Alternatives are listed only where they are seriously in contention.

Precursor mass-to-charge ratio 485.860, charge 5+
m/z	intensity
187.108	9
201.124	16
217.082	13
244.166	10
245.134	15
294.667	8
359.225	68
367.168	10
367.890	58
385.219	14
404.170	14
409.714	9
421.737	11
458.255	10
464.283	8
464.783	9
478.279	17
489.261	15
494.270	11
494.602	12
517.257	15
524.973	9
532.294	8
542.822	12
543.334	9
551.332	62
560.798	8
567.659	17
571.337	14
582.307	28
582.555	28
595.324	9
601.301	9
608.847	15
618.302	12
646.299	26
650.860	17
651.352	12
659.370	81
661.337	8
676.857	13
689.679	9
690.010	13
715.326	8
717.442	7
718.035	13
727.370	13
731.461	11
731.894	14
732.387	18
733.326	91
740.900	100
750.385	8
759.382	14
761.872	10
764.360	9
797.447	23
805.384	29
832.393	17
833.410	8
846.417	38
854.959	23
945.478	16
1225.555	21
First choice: VSC(cam)RITDLYTDLRDGRMLIK
Posterior probability: 90%
Calculated monoisotopic mass: 2424.2617 Da | Bond coverage: 8 of 19 | Protein: Spectrin beta chain, non-erythrocytic 1 (SPTBN1, Q01082) | Residues: 71-90 | Protein's organism: Homo sapiens | Precursor neutral mass: 2424.264 Da | Order not fixed by the main ion series: V1-S2, C3-T6, L12-D14, G15-K20
Fragment assignments:
187.108	9	b2
201.124	16	unassigned
217.082	13	internal TD
244.166	10	unassigned
245.134	15	internal ML
294.667	8	unassigned
359.225	68	y6²⁺
367.168	10	unassigned
367.890	58	y9³⁺
385.219	14	internal DLR
404.170	14	internal SC(cam)R
409.714	9	unassigned
421.737	11	unassigned
458.255	10	internal GRML
464.283	8	unassigned
464.783	9	unassigned
478.279	17	unassigned
489.261	15	unassigned
494.270	11	y12³⁺
494.602	12	y12³⁺ isotope
517.257	15	internal SC(cam)RI
524.973	9	unassigned
532.294	8	unassigned
542.822	12	y9-NH3²⁺
543.334	9	unassigned
551.332	62	y9²⁺
560.798	8	unassigned
567.659	17	unassigned
571.337	14	unassigned
582.307	28	unassigned
582.555	28	unassigned
595.324	9	unassigned
601.301	9	unassigned
608.847	15	y10²⁺
618.302	12	unassigned
646.299	26	unassigned
650.860	17	y11-NH3²⁺
651.352	12	unassigned
659.370	81	y11²⁺
661.337	8	unassigned
676.857	13	unassigned
689.679	9	unassigned
690.010	13	unassigned
715.326	8	unassigned
717.442	7	y6
718.035	13	unassigned
727.370	13	unassigned
731.461	11	unassigned
731.894	14	y12-H2O²⁺
732.387	18	y12-NH3²⁺
733.326	91	unassigned
740.900	100	y12²⁺
750.385	8	unassigned
759.382	14	unassigned
761.872	10	unassigned
764.360	9	unassigned
797.447	23	y13²⁺
805.384	29	unassigned
832.393	17	b7
833.410	8	unassigned
846.417	38	b14-NH3²⁺
854.959	23	y14²⁺
945.478	16	b8
1225.555	21	unassigned

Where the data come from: Sample origin: Homo sapiens. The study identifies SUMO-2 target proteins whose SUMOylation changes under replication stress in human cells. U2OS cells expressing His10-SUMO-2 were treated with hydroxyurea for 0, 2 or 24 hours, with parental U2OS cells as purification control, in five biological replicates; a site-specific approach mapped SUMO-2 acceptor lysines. Conditions of this sample: strain: U2OS; treatment: hydroxyurea; time: 24 h; extract: His10-SUMO-2 conjugate purification (denaturing). Cleaved with trypsin. The peptide ions were fragmented by HCD.